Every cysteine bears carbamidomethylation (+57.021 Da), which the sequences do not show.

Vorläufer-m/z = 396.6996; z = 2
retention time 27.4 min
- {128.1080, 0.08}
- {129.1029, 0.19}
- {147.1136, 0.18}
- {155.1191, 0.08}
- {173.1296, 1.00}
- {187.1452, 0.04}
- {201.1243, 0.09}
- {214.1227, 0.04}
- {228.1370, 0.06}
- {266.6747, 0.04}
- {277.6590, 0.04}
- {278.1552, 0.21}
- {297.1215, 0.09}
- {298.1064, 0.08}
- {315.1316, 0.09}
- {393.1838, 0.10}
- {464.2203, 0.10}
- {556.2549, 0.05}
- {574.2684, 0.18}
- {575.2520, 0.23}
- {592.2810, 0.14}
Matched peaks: 129.1029 [y(1)-H2O+] | 147.1136 [y(1)+] | 173.1296 [a(2)+] | 201.1243 [b(2)+] | 228.1370 [internal-VQ] | 278.1552 [y(2)+] | 315.1316 [internal-QAD] | 393.1838 [y(3)+] | 464.2203 [y(4)+] | 574.2684 [y(5)-H2O+] | 575.2520 [y(5)-NH3+] | 592.2810 [y(5)+]
Match: TVQADMK
Match confidence: 99%
Elemental formula: C32H57N9O12S; Theoretical neutral mass: 791.3847 Da; Share of listed intensity explained: 83%; Bonds covered: 5 of 6; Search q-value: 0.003; Measured neutral mass: 791.385 Da

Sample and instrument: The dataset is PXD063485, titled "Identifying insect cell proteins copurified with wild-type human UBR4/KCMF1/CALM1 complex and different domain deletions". The sample material stems from Trichoplusia ni. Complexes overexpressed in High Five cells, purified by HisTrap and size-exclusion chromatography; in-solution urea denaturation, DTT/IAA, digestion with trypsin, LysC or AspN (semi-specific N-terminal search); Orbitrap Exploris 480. Sample conditions: strain: High Five cells; material: purified recombinant human UBR4/KCMF1/CALM1 complex with copurified insect proteins; extract: HisTrap affinity and size-exclusion purification. The digest was prepared with trypsin. The spectra come from Orbitrap Exploris 480, and fragmentation was by HCD.